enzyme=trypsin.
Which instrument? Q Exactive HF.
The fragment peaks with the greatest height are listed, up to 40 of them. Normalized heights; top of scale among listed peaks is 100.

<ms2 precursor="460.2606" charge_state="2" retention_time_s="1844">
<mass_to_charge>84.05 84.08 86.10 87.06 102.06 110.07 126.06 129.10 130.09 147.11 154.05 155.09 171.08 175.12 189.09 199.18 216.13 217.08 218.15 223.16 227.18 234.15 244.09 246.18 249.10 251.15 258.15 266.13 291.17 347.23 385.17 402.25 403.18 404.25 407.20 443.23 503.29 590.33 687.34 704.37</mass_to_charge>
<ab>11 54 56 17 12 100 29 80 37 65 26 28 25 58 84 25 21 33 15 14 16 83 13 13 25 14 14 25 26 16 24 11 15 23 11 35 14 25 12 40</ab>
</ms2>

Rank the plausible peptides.
HQHIIGSK
Certainty: almost certain
Also possible: nothing close

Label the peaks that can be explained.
[(84.05, "immonium Q-NH3"), (84.08, "immonium K-NH3"), (86.10, "immonium L/I"), (110.07, "immonium H"), (129.10, "y1-H2O"), (130.09, "y1-NH3"), (147.11, "y1"), (199.18, "int. II-CO"), (216.13, "y2-H2O"), (223.16, "int. HI-CO"), (227.18, "int. II"), (234.15, "y2"), (249.10, "b2-NH3"), (251.15, "int. HI"), (258.15, "int. IGS"), (266.13, "b2"), (291.17, "y3"), (385.17, "b3-H2O"), (403.18, "b3"), (404.25, "y4")]

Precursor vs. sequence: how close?
theoretical_mz=460.2591; error=+3.4 ppm.

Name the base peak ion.
At m/z 110.07: immonium H, corresponding to the immonium ion of histidine.

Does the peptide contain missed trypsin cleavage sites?
Zero.

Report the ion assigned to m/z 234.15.
Identity of m/z 234.15: y2 - the last 2 residues (SK), charge 1+.